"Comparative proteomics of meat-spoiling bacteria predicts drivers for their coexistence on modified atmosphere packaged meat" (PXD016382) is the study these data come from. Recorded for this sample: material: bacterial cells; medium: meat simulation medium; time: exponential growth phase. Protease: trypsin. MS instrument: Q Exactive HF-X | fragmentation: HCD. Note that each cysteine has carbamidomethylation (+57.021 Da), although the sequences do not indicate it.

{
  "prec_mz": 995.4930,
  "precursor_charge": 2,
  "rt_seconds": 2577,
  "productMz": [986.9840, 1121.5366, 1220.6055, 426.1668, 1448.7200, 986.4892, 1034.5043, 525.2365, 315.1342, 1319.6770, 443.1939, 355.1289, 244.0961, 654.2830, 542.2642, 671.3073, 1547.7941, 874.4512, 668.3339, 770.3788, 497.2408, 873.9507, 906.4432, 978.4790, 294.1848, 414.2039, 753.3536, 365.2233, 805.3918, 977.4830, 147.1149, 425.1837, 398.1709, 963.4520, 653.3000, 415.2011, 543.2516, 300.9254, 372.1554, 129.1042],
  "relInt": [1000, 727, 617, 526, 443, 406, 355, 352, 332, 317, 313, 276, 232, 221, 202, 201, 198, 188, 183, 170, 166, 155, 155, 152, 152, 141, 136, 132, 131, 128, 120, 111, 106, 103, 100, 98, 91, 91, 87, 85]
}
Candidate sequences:
1. QDAGAVEVVSGATHSSEAFK - confident, 99%
Modifications: none
Elemental formula: C84H132N24O32
Calculated mass: 1988.9439 Da
Backbone bonds with an ion: 16 of 19
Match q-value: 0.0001
Protein match: Extracellular electron transfer flavoprotein PplA (pplA, A0AAW9K6Z1)
Residues: 264-283
Protein's organism: Carnobacterium maltaromaticum
Measured neutral mass: 1988.971 Da
Order not fixed by the main ion series: Q1-D2, S15-E17
Fragment assignments:
m/z 986.9840: parent-NH3^2
m/z 1121.5366: y11
m/z 1220.6055: y12
m/z 426.1668: b5-NH3
m/z 1448.7200: y14
m/z 986.4892: parent-H2O^2
m/z 1034.5043: y10
m/z 525.2365: b6-NH3
m/z 315.1342: b3
m/z 1319.6770: y13
m/z 443.1939: b5
m/z 355.1289: b4-NH3
m/z 244.0961: b2
m/z 654.2830: b7-NH3
m/z 542.2642: b6
m/z 671.3073: b7
m/z 1547.7941: y15
m/z 874.4512: y18^2+i
m/z 668.3339: y6
m/z 770.3788: b8
m/z 873.9507: y18^2
m/z 906.4432: y8
m/z 978.4790: y9+i
m/z 294.1848: y2
m/z 753.3536: b8-NH3
m/z 365.2233: y3
m/z 805.3918: y7
m/z 977.4830: y9
m/z 147.1149: y1
m/z 425.1837: b5-H2O
m/z 653.3000: b7-H2O
m/z 415.2011: a5
m/z 372.1554: b4
m/z 129.1042: y1-H2O